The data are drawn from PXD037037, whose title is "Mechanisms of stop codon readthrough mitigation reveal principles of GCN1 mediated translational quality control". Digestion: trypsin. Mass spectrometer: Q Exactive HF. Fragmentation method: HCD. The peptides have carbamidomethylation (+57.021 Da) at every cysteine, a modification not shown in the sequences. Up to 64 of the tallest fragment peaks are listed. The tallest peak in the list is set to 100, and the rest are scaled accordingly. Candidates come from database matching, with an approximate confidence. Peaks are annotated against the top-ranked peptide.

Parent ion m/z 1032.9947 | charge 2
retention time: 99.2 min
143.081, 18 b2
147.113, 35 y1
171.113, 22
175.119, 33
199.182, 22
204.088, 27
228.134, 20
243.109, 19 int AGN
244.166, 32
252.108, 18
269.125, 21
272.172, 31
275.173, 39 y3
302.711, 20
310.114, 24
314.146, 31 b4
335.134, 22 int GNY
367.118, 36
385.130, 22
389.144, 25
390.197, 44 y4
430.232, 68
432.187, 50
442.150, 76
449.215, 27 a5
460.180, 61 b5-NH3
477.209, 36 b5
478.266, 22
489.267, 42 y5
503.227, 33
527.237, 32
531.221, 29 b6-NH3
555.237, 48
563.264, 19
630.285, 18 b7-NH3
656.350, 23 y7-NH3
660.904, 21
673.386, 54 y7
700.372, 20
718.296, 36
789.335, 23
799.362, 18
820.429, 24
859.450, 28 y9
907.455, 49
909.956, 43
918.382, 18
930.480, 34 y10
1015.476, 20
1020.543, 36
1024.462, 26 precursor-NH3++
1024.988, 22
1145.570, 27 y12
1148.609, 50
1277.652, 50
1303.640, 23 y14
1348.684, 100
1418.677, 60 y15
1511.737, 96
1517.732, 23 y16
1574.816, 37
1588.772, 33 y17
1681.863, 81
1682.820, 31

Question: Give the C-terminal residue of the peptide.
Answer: The residue is lysine (K).

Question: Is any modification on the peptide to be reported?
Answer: No, there is none to report.

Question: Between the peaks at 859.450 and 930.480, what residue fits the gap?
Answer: It works out to 71.030, which fits alanine (A) (residue mass 71.037).

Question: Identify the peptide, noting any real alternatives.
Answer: AAGNYAVDSANTAGEAIVDGAK
Match probability: 99%
Alternatives: none found

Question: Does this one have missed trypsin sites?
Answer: There are none.